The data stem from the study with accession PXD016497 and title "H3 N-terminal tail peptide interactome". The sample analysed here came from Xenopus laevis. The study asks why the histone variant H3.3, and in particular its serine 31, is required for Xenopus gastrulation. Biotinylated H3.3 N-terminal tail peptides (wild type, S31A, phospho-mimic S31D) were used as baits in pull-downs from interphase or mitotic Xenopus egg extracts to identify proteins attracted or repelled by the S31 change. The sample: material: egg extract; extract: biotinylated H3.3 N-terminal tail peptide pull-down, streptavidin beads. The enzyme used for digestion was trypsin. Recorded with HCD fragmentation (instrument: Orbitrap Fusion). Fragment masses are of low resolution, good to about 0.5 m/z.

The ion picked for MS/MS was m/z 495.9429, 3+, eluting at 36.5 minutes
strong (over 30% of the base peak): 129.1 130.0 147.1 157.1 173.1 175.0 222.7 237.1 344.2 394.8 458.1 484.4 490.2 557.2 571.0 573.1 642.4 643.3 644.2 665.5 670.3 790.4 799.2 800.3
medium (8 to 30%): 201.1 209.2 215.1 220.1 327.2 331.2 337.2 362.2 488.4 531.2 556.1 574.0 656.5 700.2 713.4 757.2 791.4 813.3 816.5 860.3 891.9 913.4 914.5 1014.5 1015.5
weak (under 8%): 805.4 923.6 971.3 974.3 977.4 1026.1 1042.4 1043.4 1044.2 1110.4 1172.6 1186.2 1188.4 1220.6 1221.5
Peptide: KLDSEINLQNRR - likely, 70% / RIGMLALMPGDRR - long shot, 15%
Interpreted peaks, taking the likeliest candidate:
m/z 175.0: y1
m/z 331.2: y2
m/z 1042.4: y8
m/z 222.7: b4(2+)
m/z 656.5: b11(2+)
m/z 157.1: y1-H2O
m/z 556.1: b5-NH3 or y4-NH3
m/z 573.1: b5 or y4
m/z 800.3: y6 or b7
m/z 913.4: y7 or b8
m/z 490.2: prec-H2O(3+)